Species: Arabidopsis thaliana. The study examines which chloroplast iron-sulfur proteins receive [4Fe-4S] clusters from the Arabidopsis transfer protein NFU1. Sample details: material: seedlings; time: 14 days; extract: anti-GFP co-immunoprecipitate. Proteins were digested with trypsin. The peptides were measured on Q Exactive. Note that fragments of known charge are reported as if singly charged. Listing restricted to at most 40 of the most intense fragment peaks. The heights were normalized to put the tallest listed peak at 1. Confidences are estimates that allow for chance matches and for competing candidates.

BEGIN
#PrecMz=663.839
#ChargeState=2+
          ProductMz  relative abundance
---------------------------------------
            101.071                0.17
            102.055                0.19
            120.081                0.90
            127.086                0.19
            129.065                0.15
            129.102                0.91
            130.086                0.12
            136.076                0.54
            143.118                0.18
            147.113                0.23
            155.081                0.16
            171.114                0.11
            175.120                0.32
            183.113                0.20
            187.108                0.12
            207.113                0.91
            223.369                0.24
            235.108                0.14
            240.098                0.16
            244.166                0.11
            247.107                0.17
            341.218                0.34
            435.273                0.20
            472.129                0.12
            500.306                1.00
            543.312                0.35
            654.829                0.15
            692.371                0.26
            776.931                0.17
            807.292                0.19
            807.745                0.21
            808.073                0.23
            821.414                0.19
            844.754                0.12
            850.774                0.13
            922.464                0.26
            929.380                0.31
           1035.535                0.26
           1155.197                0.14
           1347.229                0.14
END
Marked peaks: 120.081 is imm(F), 136.076 is imm(Y), 175.120 is y1, 1035.535 is y8, 692.371 is y5, 922.464 is y7, 435.273 is y3, 821.414 is y6, 102.055 is imm(E), 101.071 is a1, 654.829 is precursor-H2O 2+
Best match: QYLTEEQIFR
Posterior probability: 0.99
Formula: C60H91N15O19
Matched intensity: 31%
Bond coverage: 6 of 9